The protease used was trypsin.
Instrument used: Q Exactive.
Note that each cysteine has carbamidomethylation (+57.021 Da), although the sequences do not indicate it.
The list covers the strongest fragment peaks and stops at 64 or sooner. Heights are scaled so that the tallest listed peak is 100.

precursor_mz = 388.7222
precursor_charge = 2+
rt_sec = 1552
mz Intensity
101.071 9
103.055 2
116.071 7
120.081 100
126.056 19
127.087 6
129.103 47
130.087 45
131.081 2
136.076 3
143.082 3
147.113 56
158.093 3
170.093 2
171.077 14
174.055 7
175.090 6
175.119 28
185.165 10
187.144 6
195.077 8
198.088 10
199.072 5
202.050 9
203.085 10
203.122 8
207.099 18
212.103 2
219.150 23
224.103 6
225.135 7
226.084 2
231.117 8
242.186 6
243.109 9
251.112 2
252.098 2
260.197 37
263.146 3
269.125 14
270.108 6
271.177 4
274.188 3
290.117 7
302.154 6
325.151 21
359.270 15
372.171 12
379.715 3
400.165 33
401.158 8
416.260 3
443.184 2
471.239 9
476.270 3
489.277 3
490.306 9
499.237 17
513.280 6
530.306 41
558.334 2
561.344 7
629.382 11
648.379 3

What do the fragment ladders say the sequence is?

The neutral mass is 775.430 Da for the 2+ precursor at m/z 388.7222.

y series, C-terminal residue first, counted from water plus a proton (19.018):
y1 147.113: +128.095 = K
y2 260.197: +113.084 = L/I
y3 359.270: +99.073 = V
y4 490.306: +131.036 = M
y5 561.344: +71.038 = A
y6 648.379: +87.035 = S
The last y ion falls 128.06 short of MH+, which corresponds to Q

The spectrum is assigned to QSAMVLK, calculated mass 775.426 Da. The steps do not tell L from I, so the letters chosen there are not shown by the ladders.

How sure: 0.99
Marked peaks: 101.071: a1, 129.103: y1-H2O, 130.087: y1-NH3, 147.113: y1, 198.088: b2-H2O, 199.072: b2-NH3, 242.186: y2-H2O, 260.197: y2, 269.125: b3-H2O, 270.108: b3-NH3, 290.117: int. SAM, 302.154: int. AMV, 359.270: y3, 379.715: p-H2O²⁺, 400.165: b4-H2O, 490.306: y4, 499.237: b5-H2O, 561.344: y5, 648.379: y6